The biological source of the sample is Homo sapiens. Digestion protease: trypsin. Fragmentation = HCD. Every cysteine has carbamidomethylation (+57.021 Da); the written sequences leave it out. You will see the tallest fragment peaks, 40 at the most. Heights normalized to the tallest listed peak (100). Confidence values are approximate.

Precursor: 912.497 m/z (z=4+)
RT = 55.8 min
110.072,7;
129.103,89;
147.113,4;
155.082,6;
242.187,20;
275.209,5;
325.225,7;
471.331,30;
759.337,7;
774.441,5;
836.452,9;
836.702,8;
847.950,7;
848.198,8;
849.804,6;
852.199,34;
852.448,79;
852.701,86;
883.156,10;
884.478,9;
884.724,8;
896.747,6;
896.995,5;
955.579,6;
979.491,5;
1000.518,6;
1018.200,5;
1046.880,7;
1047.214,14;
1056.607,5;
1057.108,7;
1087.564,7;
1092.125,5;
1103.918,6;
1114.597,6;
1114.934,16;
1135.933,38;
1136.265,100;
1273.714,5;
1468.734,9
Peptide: IKPGISAM(ox)ADTPEHASDYLRPLLSFAAAHVPVKK
Probability correct: 90%
Calculated mass: 3645.9341 Da; Explained intensity: 80%; Bond coverage: 10 of 33; Measured neutral mass: 3645.959 Da; Residues the ladder does not order: I1-K2, P3-I5, S6-D10, P12-H14, S16-D17, Y18-V30, P31-V32
Ion assignments: 110.072 = imm. H; 129.103 = y1-H2O; 147.113 = y1; 242.187 = b2; 275.209 = y2; 325.225 = PVK internal; 471.331 = y4; 852.199 = y32 4+; 852.448 = y32 4+ iso1; 852.701 = y32 4+ iso2; 883.156 = y24 3+; 955.579 = y17 2+; 1000.518 = b10; 1046.880 = y29 3+; 1047.214 = y29 3+ iso1; 1056.607 = y19 2+; 1057.108 = y19 2+ iso1; 1092.125 = y20 2+; 1135.933 = y32 3+; 1136.265 = y32 3+ iso1; 1273.714 = y23 2+